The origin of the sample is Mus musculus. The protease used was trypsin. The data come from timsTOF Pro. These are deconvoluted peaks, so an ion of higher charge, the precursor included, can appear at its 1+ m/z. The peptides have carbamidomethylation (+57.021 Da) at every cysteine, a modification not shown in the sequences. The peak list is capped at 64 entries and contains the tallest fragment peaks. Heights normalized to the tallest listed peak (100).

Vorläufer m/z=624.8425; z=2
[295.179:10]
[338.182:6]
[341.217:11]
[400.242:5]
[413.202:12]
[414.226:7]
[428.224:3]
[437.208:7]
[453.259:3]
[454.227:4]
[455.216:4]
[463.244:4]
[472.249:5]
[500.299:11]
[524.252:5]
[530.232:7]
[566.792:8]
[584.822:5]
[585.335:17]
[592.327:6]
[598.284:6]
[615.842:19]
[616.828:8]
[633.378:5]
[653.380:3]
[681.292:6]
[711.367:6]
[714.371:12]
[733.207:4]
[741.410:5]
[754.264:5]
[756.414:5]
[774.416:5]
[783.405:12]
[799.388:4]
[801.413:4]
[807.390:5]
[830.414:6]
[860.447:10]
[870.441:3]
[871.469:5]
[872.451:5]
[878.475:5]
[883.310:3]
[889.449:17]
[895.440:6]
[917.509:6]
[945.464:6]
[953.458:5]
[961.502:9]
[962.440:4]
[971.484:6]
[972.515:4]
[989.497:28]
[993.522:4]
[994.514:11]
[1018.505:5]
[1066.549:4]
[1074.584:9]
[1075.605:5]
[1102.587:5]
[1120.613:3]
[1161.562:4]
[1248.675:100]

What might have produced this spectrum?
VRDTLESSTLK (prob. 99%)

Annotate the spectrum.
b4-NH3 at 455.216, b4 at 472.249, y10-NH3^2 at 566.792, b5 at 585.335, parent-H2O^2 at 615.842, b6 at 714.371, b7-H2O at 783.405, b7 at 801.413, b8-H2O at 870.441, y8 at 878.475, a9 at 961.502, b9-H2O at 971.484, b9 at 989.497, y9 at 993.522, a10 at 1074.584, b10 at 1102.587, parent at 1248.675

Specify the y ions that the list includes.
y8 and y9.

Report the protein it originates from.
Coiled-coil domain-containing protein 183 (Ccdc183, A2AJB1), residues 468 to 478.